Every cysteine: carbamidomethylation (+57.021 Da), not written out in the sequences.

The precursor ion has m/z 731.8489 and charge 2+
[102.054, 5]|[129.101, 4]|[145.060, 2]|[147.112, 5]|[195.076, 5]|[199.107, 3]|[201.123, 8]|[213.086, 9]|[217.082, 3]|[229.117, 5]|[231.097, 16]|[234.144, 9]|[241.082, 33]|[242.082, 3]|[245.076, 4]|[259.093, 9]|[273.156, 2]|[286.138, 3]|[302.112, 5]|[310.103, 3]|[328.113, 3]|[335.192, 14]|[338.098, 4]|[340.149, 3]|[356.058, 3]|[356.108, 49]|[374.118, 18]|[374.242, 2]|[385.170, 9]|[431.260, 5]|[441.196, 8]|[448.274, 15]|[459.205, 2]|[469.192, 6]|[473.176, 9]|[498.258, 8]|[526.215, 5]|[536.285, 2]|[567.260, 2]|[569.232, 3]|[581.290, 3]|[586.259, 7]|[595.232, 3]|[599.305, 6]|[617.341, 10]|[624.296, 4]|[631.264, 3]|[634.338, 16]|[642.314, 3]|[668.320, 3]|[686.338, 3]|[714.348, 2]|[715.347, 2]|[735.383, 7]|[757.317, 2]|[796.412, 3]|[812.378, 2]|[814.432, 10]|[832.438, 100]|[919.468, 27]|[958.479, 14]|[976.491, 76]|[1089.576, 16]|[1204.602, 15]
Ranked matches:
- EEDLGSPTGELTSK, 0.99
PTMs: none
Molecular formula: C60H99N15O27
Mass error: -0.2 ppm
Explained intensity: 80%
Bonds covered: 11 of 13
Residues whose order the peaks leave open: G9-E10
Marked peaks: 102.054 a1 | 129.101 y1-H2O | 145.060 GS internal | 147.112 y1 | 199.107 PT internal | 201.123 DL-CO internal | 217.082 ED-CO internal | 229.117 DL internal | 231.097 a2 | 234.144 y2 | 241.082 b2-H2O | 245.076 ED internal | 259.093 b2 | 286.138 DLG internal | 335.192 y3 | 356.108 b3-H2O | 374.118 b3 | 385.170 PTGE internal | 448.274 y4 | 469.192 b4-H2O | 526.215 b5-H2O | 536.285 y11-H2O++ | 599.305 PTGELT internal | 634.338 y6 | 735.383 y7 | 814.432 y8-H2O | 832.438 y8 | 919.468 y9 | 958.479 y10-H2O | 976.491 y10 | 1089.576 y11 | 1204.602 y12

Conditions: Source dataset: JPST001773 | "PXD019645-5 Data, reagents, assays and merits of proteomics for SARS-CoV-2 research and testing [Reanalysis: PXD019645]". Enzymatic digestion was performed using trypsin. Mass spectrometer: Orbitrap Fusion Lumos.